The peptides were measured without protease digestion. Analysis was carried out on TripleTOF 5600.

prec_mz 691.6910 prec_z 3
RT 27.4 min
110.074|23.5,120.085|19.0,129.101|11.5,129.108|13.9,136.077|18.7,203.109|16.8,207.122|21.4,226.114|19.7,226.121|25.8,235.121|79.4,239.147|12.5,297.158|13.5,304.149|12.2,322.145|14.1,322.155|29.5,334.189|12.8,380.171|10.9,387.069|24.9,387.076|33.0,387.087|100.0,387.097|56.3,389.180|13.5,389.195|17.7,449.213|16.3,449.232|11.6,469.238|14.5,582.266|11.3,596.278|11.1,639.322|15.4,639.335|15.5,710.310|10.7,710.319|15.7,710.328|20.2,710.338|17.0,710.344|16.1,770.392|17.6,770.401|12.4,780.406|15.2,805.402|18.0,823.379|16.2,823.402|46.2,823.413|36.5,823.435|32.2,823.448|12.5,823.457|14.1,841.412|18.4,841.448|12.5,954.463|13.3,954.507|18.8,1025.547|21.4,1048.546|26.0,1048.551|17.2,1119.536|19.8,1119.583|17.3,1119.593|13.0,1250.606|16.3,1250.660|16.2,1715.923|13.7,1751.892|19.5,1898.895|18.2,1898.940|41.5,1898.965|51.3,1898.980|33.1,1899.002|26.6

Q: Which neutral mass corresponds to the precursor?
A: 2072.051 Da, found by subtracting 1.00728 from the m/z and multiplying the difference by 3.

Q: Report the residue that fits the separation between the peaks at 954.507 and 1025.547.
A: The spacing comes out at 71.040. That corresponds to alanine (A), residue mass 71.037.

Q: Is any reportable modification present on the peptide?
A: Negative.

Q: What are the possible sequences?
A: SPHPYQLPQALAPHVDFVG (confidence 0.99)

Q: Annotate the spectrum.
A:
b17	1898.97
b7	823.41
b3	322.16
imm H	110.07
y10	1025.55
b6	710.33
b16	1751.89
y9	954.51
imm Y	136.08
b7-H2O	805.40
y7	770.39
internal PHVD	449.21
y12	1250.66
internal PQA	297.16
internal PYQ	389.18
internal PHV	334.19
b5	582.27
internal PHVDF	596.28